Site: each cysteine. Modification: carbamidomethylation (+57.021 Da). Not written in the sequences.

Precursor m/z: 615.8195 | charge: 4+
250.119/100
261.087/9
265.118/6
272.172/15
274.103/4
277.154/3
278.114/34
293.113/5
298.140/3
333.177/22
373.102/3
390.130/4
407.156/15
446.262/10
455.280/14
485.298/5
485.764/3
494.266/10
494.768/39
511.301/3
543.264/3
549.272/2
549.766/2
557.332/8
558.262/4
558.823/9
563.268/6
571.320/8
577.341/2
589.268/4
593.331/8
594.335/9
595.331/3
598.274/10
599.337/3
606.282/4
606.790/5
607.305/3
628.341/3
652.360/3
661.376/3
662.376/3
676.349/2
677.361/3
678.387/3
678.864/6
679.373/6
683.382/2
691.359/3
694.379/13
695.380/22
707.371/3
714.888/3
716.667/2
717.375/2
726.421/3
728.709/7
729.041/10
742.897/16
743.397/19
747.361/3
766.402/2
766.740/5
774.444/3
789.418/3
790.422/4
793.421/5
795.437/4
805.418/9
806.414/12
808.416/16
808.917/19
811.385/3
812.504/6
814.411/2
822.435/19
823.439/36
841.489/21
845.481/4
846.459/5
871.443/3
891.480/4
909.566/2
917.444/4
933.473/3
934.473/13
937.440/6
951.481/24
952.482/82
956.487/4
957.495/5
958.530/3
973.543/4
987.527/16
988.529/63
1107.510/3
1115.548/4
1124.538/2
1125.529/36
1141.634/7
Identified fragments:
- 557.332: y5
- 728.709: y19(3+)
- 766.402: y20(3+) +L
- 277.154: b2 +YL
- 543.264: b9(2+)
- 952.482: b16(2+)
- 679.373: y12-H2O(2+)
- 805.418: b14-NH3(2+)
- 729.041: y19(3+)+i
- 766.740: y20(3+)+i
Candidates:
1. YLTEEHVGRPVVVM[Oxidation]NYPEAIK (prob. 60%)
Further peaks fit a co-eluting peptide: NYEQTFLGEK (2+), giving b2 278.114, y3 333.177, b3 407.156, y4 446.262, y5 593.331, y6 694.379, y7 822.435, y8 951.481

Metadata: Sample source (organism): Myxococcus xanthus DK 1622. Sample conditions: strain: DK1622 background; material: cells. The proteins were cleaved with trypsin. Acquisition: HCD on Orbitrap Exploris 480.